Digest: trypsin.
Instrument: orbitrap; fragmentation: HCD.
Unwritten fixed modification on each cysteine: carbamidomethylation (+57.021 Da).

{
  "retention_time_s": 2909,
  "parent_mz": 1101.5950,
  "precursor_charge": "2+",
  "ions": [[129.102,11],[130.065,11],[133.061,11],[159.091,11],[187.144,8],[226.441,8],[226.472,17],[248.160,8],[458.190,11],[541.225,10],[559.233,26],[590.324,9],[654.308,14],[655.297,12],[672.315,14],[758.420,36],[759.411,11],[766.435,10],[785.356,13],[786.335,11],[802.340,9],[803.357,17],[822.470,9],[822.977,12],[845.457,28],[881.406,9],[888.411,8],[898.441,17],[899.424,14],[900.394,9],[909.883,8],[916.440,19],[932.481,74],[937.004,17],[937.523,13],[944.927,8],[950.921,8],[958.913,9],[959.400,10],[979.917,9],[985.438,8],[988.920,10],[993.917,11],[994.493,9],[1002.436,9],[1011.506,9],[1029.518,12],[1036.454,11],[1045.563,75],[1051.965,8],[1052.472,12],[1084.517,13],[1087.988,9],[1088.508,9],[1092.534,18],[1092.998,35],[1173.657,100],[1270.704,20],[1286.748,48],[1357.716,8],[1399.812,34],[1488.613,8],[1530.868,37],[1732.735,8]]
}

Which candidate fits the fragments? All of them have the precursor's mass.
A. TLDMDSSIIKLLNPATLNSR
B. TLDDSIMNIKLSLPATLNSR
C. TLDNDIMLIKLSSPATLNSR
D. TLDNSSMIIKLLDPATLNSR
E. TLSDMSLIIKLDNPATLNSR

Best fit: C

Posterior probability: 99%
Peak labels: 1173.66 -> y11, 1045.56 -> y10, 932.48 -> y9, 1286.75 -> y12, 1530.87 -> y14, 758.42 -> y7, 1399.81 -> y13, 845.46 -> y8, 559.23 -> b5, 1270.70 -> b11, 916.44 -> b8, 898.44 -> b8-H2O, 803.36 -> b7, 937.00 -> y17^2+, 654.31 -> b6-H2O, 899.42 -> b8-NH3, 672.32 -> b6, 785.36 -> b7-H2O, 822.98 -> y15^2+ isotope, 1029.52 -> b9, 655.30 -> b6-NH3, 458.19 -> int(LDND), 786.34 -> b7-NH3, 541.23 -> b5-H2O, 590.32 -> y5, 822.47 -> y15^2+, 1011.51 -> b9-H2O, 1357.72 -> b12, 187.14 -> a2